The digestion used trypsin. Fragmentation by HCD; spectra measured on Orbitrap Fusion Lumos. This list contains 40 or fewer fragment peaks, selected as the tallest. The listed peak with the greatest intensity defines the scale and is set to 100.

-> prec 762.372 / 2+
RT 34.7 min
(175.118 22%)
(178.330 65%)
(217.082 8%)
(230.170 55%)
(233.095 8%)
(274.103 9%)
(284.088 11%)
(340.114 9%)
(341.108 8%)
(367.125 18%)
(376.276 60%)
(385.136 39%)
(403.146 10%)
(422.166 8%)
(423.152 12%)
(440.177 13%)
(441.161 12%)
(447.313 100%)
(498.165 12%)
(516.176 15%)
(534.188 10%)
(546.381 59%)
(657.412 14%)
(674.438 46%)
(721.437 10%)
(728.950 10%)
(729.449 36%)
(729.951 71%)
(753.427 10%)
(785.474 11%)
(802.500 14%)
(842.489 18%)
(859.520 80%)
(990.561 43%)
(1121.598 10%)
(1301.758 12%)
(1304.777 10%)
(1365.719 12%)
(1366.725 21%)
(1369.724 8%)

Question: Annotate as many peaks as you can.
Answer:
* 376.276 = y1
* 447.313 = y2
* 546.381 = y3
* 674.438 = y4
* 802.500 = y5
* 859.520 = y6
* 990.561 = y7
* 1121.598 = y8
* 403.146 = b4
* 534.188 = b5
* 657.412 = y4-NH3
* 785.474 = y5-NH3
* 842.489 = y6-NH3
* 284.088 = b3-H2O
* 385.136 = b4-H2O
* 516.176 = b5-H2O
* 274.103 = a3
* 217.082 = int DT
* 233.095 = int TM
* 230.170 = whole tag

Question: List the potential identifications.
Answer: EGDTMMGQQVAK[TMT6plex] - 99%

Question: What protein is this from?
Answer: Prostaglandin reductase 1 (PTGR1, Q14914), residues 59 to 70.

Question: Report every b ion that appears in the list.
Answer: b4 and b5.

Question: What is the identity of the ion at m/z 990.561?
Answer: The peak at m/z 990.561 belongs to y7, i.e. the last 7 residues (MGQQVAK), charge 1+.

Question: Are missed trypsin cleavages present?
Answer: Zero.